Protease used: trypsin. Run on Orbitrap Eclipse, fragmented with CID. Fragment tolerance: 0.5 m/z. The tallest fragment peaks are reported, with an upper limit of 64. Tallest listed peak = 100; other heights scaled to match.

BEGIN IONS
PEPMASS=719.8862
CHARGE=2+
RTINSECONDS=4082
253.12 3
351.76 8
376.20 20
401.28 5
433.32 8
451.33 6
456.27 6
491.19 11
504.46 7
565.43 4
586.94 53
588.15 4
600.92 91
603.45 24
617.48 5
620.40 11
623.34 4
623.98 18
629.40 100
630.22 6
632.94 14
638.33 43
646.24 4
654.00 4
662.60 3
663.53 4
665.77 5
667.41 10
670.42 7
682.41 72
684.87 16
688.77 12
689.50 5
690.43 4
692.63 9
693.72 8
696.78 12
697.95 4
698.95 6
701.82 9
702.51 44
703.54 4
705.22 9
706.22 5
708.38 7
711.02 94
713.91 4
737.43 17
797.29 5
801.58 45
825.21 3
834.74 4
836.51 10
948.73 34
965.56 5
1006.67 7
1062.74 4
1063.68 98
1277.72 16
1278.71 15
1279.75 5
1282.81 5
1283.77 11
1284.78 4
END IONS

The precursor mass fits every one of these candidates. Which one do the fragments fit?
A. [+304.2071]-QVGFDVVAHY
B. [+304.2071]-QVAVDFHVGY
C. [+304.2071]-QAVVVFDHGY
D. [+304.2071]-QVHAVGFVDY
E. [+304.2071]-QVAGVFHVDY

Final answer: C, [+304.2071]-QAVVVFDHGY. Per candidate, the matched b and y ions number 6 for A, 8 for B, 15 for C, 4 for D and 5 for E.

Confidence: confident
Annotated peaks:
629.40: b9++
1063.68: b7
711.02: prec-H2O++
600.92: b8++
801.58: b5
702.51: b4
638.33: y5
948.73: b6
603.45: b3
376.20: y3
737.43: y6
620.40: y5-H2O or b9-H2O++
491.19: y4
836.51: y7
433.32: b1
504.46: b2
1006.67: y9
703.54: b4 M+1